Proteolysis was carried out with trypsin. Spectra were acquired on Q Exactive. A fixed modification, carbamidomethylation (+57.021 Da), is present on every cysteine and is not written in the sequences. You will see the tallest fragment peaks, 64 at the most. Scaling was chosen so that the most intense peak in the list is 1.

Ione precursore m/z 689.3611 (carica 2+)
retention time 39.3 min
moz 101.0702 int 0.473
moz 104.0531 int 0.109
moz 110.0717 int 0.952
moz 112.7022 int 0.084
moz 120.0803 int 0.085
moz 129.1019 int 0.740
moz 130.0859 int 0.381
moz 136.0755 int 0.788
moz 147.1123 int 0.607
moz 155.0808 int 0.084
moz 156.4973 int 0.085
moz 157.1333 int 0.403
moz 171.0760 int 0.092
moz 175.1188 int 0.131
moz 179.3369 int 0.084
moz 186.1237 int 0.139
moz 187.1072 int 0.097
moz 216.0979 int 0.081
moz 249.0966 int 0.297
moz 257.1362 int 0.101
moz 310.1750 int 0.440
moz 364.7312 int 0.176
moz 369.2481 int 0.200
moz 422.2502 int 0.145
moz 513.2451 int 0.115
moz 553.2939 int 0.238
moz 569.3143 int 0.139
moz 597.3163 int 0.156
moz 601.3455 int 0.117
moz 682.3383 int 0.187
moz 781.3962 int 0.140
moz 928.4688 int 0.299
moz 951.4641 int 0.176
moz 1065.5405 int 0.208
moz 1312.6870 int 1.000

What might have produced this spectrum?
#1 ALQHFVESGVYK [0.99]

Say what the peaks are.
147.1123 y(1) | 310.1750 y(2) | 553.2939 y(5) | 682.3383 y(6) | 781.3962 y(7) | 928.4688 y(8) | 1065.5405 y(9) | 597.3163 b(5) | 129.1019 y(1)-H2O | 130.0859 y(1)-NH3 | 951.4641 b(9)-H2O | 157.1333 a(2) | 569.3143 a(5) | 513.2451 internal HFVE | 101.0702 imm(Q) | 110.0717 imm(H) | 120.0803 imm(F) | 136.0755 imm(Y)

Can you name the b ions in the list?
b5.

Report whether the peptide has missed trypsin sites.
Missed cleavages: none.

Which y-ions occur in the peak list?
y1, y2, y5, y6, y7, y8 and y9.

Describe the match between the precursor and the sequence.
Error -0.9 ppm vs. calculated m/z 689.3617.